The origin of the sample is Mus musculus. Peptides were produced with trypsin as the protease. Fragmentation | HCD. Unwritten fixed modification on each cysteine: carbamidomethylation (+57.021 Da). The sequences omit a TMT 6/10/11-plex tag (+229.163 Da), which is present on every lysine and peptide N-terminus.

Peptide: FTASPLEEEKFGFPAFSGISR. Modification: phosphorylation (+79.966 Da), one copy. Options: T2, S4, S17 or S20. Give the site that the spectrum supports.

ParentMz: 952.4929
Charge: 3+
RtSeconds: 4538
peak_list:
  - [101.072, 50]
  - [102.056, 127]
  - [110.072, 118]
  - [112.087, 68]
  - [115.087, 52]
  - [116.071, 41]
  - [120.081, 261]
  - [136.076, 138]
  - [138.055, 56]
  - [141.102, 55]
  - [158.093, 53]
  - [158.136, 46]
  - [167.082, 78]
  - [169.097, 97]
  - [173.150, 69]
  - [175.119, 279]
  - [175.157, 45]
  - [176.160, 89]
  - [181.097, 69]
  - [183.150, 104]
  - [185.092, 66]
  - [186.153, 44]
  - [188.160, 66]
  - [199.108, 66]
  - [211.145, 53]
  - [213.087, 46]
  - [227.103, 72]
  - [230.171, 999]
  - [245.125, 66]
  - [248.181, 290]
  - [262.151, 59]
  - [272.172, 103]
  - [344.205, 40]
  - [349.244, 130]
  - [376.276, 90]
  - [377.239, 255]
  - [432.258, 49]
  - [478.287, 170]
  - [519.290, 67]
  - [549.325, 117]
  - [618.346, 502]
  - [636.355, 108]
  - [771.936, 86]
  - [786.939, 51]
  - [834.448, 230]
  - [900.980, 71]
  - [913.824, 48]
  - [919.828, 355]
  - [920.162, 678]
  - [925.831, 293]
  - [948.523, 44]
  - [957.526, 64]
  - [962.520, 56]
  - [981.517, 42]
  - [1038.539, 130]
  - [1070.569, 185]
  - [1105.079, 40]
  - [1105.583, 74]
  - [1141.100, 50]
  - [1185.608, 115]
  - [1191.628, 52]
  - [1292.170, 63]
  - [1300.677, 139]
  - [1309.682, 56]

The modification is on S4: FTAS[+79.9663]PLEEEKFGFPAFSGISR. Judged by b2 at 478.287 and b3 at 549.325, the fit is to S4 and not to T2. The signal assigned to y8 at 834.448, y10 at 1038.539 and y17^2 at 1070.569 is compatible with S4 and not with S17. y8 at 834.448, y10 at 1038.539 and y17^2 at 1070.569: consistent with S4, not with S20.

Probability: 0.99
Matched peaks:
230.171 whole tag
920.162 prec-H3PO4^3 iso1
618.346 b4-H3PO4
919.828 prec-H3PO4^3
175.119 y1
120.081 imm(F)
377.239 b1
834.448 y8
1070.569 y17^2
478.287 b2
1038.539 y10
349.244 a1
102.056 imm(E)
549.325 b3
1185.608 y11
183.150 int(PL-CO)
169.097 int(PA)
771.936 y12^2
1105.583 y18-H3PO4^2 iso1
900.980 y14^2
112.087 imm(R-NH3)
519.290 y5
245.125 y2-NH3
957.526 b7-H3PO4
262.151 y2
962.520 b13-H3PO4^2
141.102 int(PA-CO)
211.145 int(PL)
158.093 y1-NH3
786.939 b10-H3PO4^2
432.258 y4
981.517 y9
1105.079 y18-H3PO4^2